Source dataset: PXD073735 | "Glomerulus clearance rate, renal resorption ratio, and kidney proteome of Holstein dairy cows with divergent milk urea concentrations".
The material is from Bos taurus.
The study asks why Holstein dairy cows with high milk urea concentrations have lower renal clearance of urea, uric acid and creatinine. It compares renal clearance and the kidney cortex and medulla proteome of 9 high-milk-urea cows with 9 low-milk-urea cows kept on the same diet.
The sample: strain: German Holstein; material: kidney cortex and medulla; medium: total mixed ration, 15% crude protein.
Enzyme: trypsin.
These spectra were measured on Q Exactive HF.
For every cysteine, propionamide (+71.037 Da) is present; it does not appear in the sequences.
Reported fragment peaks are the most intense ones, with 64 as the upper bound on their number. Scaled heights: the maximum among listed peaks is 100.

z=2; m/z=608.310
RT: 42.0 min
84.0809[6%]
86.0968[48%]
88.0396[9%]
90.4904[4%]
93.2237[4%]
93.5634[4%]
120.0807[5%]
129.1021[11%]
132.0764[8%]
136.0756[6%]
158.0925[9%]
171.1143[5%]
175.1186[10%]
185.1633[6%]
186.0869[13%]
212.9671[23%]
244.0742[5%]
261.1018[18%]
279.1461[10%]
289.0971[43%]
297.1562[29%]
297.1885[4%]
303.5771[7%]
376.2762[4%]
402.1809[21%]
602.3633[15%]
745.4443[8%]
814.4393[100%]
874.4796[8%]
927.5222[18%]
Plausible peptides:
  NCLPDSVQIR - more likely than not, 75%
Measured neutral mass: 1214.605 Da
Explained peaks:
175.1186 → y1
602.3633 → y5
814.4393 → y7
927.5222 → y8
289.0971 → b2
402.1809 → b3
158.0925 → y1-NH3
261.1018 → a2
86.0968 → L/I immonium
88.0396 → D immonium